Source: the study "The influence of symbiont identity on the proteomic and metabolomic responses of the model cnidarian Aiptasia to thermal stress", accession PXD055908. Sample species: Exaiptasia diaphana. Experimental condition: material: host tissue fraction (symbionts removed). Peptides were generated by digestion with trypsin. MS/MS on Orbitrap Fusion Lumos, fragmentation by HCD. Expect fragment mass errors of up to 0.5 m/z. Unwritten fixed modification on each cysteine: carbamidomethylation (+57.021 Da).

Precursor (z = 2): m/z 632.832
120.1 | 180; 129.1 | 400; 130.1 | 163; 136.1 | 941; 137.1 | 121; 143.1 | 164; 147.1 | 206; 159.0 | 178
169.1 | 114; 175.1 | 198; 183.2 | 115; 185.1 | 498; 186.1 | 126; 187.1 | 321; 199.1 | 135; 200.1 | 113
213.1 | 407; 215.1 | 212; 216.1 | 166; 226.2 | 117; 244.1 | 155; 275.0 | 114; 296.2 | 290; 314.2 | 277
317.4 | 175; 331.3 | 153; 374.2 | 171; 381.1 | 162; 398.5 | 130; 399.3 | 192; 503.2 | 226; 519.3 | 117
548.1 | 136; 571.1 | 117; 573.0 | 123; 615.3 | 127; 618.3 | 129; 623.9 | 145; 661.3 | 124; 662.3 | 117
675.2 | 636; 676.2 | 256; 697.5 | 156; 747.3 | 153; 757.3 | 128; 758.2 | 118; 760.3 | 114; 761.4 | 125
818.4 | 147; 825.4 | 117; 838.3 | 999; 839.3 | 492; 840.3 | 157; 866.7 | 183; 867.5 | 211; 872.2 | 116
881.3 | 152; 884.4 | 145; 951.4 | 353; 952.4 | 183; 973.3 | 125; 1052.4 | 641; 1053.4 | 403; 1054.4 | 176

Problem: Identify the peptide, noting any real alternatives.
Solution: VLTLYGDEAQR, 0.99

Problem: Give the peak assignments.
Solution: {"y1": 175.1, "y3": 374.2, "y4": 503.2, "y5": 618.3, "y6": 675.2, "y7": 838.3, "y8": 951.4, "y9": 1052.4, "b2": 213.1, "b3": 314.2, "b3-H2O": 296.2, "a2": 185.1, "a4": 399.3, "p-H2O²⁺": 623.9, "imm Y": 136.1, "y6 13C": 676.2, "y7 13C": 839.3, "y8 13C": 952.4, "y9 13C": 1053.4}

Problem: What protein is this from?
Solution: Opine dehydrogenase domain-containing protein (A0A913XNV1), residues 36 to 46.